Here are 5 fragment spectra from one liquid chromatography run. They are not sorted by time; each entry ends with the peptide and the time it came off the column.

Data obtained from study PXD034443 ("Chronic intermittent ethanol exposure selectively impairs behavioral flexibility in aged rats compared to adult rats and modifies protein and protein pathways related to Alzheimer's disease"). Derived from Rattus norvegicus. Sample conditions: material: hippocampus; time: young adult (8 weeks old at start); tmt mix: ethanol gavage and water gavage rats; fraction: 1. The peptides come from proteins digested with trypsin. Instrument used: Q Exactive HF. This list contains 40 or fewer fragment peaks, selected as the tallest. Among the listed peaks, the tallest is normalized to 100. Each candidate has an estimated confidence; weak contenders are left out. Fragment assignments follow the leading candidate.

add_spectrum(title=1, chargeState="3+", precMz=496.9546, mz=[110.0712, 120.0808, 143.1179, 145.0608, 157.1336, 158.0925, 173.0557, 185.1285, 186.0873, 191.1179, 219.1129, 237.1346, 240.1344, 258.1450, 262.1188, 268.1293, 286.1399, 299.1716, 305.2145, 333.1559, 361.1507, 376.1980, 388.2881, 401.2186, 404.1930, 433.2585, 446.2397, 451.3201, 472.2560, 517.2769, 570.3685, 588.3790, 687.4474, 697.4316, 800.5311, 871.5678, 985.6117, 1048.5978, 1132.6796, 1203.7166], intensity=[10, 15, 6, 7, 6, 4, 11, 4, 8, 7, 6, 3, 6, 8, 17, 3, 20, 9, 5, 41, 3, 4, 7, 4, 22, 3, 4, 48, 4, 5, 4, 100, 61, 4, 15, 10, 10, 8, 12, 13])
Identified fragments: 110.0712 immonium H | 120.0808 immonium F | 145.0608 a2 | 157.1336 internal LA-CO | 158.0925 internal NA-CO | 173.0557 b2 | 185.1285 internal LA | 186.0873 internal NA | 191.1179 internal AF-CO | 219.1129 internal AF | 237.1346 internal VH | 258.1450 a3 | 262.1188 internal FN | 268.1293 b3-H2O | 286.1399 b3 | 299.1716 internal NAI | 305.2145 tag ion | 333.1559 internal AFN | 404.1930 internal AFNA | 446.2397 internal LAFN | 451.3201 y1 | 570.3685 y2-H2O | 588.3790 y2 | 687.4474 y3 | 800.5311 y4 | 871.5678 y5 | 985.6117 y6 | 1132.6796 y7 | 1203.7166 y8
Top candidate: DGLAFNAIVHK(tmtpro) [high]
RT (min): 73.9

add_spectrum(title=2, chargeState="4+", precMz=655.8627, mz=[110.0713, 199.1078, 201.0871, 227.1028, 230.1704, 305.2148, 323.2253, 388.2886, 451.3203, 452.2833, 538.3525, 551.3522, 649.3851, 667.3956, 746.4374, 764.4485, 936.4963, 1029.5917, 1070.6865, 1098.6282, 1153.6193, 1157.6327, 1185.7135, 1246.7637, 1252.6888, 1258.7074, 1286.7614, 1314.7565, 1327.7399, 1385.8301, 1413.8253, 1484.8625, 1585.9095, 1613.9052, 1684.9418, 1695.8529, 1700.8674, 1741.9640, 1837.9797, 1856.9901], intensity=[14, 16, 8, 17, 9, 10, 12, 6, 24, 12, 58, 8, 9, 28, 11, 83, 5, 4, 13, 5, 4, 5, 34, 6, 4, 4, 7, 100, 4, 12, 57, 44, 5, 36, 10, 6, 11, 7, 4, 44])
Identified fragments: 199.1078 internal PE-CO | 201.0871 internal AE | 227.1028 internal PE | 305.2148 tag ion | 451.3203 y1 | 452.2833 b1 | 538.3525 y2 | 551.3522 b2 | 649.3851 y3-H2O | 667.3956 y3 | 746.4374 y4-H2O | 764.4485 y4 | 936.4963 y6 | 1070.6865 b4 | 1185.7135 b5 | 1286.7614 a6 | 1314.7565 b6 | 1385.8301 a7 | 1413.8253 b7 | 1484.8625 b8 | 1585.9095 a9 | 1613.9052 b9 | 1684.9418 b10 | 1741.9640 b11 | 1856.9901 b12
Top candidate: (tmtpro)-FVSK(tmtpro)DEVAEAGDPESK(tmtpro) [high]
RT (min): 67.3

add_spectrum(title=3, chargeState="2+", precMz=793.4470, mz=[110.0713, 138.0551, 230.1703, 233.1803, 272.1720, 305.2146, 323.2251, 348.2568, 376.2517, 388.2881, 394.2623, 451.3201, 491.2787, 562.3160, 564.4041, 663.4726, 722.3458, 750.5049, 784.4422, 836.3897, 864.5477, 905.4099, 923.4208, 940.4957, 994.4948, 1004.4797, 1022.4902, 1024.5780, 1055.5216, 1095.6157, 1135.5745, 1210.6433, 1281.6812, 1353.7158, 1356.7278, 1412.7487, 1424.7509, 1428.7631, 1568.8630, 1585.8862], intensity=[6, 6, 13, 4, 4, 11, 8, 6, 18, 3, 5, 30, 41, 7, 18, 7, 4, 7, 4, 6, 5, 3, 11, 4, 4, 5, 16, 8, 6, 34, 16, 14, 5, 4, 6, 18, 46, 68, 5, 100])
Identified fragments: 305.2146 tag ion | 348.2568 a1 | 376.2517 b1 | 451.3201 y1 | 491.2787 b2 | 562.3160 b3 | 564.4041 y2 | 663.4726 y3 | 722.3458 b4 | 750.5049 y4 | 784.4422 precursor-H2O++ | 836.3897 b5 | 864.5477 y5 | 905.4099 b6-H2O | 923.4208 b6 | 994.4948 a7 | 1004.4797 b7-H2O | 1022.4902 b7 | 1024.5780 y6 | 1095.6157 y7 | 1135.5745 b8 | 1210.6433 y8 | 1585.8862 precursor
Top candidate: (tmtpro)-AN(deam)AC(cam)NSVIK(tmtpro) [high]
RT (min): 54.5

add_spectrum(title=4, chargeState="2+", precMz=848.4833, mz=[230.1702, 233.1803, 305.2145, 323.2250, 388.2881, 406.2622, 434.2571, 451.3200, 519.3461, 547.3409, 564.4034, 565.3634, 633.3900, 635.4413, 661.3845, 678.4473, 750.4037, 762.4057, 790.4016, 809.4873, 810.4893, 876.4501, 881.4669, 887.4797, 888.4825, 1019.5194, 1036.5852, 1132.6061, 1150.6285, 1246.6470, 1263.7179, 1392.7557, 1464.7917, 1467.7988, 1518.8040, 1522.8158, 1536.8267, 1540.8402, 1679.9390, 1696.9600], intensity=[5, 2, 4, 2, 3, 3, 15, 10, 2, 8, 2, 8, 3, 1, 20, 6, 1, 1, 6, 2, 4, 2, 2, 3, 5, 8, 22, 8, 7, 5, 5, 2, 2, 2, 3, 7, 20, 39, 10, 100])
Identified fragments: 305.2145 tag ion | 406.2622 a1 | 434.2571 b1 | 451.3200 y1 | 519.3461 a2 | 547.3409 b2 | 565.3634 y2 | 633.3900 a3 | 661.3845 b3 | 678.4473 y3 | 809.4873 y4 | 887.4797 b5 | 1132.6061 y7-NH3
Top candidate: (tmtpro)-EINPEMLNK(tmtpro) [high]
RT (min): 74.2

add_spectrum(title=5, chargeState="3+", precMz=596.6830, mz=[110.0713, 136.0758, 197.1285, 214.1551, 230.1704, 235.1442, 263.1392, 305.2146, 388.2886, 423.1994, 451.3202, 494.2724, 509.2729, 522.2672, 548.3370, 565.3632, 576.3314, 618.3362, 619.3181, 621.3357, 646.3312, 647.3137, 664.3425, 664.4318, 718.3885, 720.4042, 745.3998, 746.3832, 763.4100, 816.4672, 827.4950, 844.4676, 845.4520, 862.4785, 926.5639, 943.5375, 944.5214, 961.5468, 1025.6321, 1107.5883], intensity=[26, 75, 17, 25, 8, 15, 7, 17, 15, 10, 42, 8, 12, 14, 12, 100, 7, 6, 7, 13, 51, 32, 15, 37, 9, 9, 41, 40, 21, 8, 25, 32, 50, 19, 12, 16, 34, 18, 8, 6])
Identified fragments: 110.0713 immonium H | 136.0758 immonium Y | 214.1551 a2 | 235.1442 internal VY-CO | 263.1392 internal VY | 305.2146 tag ion | 423.1994 internal GVEH | 451.3202 y1 | 509.2729 b5-H2O | 548.3370 y2-NH3 | 565.3632 y2 | 646.3312 b6-H2O | 647.3137 b6-NH3 | 664.3425 b6 | 664.4318 y3 | 745.3998 b7-H2O | 746.3832 b7-NH3 | 763.4100 b7 | 827.4950 y4 | 844.4676 b8-H2O | 845.4520 b8-NH3 | 862.4785 b8 | 926.5639 y5 | 943.5375 b9-H2O | 944.5214 b9-NH3 | 961.5468 b9 | 1025.6321 y6 | 1107.5883 b10-NH3
Top candidate: QIGVEHVVVYVNK(tmtpro) [high]
RT (min): 63.8